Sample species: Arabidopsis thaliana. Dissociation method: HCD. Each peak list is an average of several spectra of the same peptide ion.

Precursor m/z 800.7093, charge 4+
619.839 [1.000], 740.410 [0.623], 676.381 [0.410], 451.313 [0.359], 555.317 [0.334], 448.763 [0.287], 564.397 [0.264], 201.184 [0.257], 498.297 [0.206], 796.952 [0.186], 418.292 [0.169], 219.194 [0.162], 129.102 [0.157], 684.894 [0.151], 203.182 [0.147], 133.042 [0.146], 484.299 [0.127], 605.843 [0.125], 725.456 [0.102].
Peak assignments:
451.313 y1+ +K(itraq8)
564.397 y2+ +L
418.292 b1+ +(itraq8)-I
725.456 b4+ +GHL
448.763 b6++ +GN
498.297 b7++ +V
555.317 b8++ +N
619.839 b9++ +E
676.381 b10++ +L
740.410 b11++ +Q
796.952 b12++ +L
133.042 imm C(cam)
Peptide: (itraq8)-IGHLGNVNELQLLGC(cam)LAGVEMILK(itraq8) [probable, 90%]
PTMs: an iTRAQ 8-plex tag on the N-terminus, carbamidomethylation on C15 and an iTRAQ 8-plex tag on K24
Molecular formula: C128[13C]14H243N37[15N]2O39S2
Calculated monoisotopic mass: 3198.8082 Da
Matched intensity: 78%
Bonds covered: 11 of 23
Species: Arabidopsis thaliana
Order not shown by the fragments: G2-L4, G5-N6, L13-I22